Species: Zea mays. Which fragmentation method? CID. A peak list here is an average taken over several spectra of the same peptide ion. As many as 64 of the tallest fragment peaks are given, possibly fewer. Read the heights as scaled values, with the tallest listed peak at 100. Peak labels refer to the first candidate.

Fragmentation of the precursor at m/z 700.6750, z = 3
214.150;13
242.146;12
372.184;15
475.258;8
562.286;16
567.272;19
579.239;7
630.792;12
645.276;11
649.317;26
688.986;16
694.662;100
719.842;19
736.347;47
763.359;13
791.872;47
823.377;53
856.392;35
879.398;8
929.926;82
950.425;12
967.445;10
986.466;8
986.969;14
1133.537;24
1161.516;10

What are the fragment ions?
694.662  precursor-H2O³⁺
929.926  y18²⁺
823.377  y8
791.872  y16²⁺
736.347  y7
856.392  y17²⁺
649.317  y6
1133.537  y11
719.842  y14²⁺
567.272  y11²⁺
562.286  y5
372.184  b3-NH3
986.969  y19²⁺ 13C
214.150  a2
763.359  y15²⁺
242.146  b2
630.792  b12-NH3²⁺
950.425  b9-NH3
645.276  b6-NH3
967.445  b9
1161.516  b11-NH3
475.258  y4
986.466  y19²⁺

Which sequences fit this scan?
QLFEGSPHAPNVSSSSSNVR
Probability correct: 0.99

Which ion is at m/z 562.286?
m/z 562.286 is due to y5, that is, the last 5 residues (SSNVR), charge 1+.

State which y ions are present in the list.
y4, y5, y6, y7, y8, y11, y14, y15, y16, y17, y18 and y19.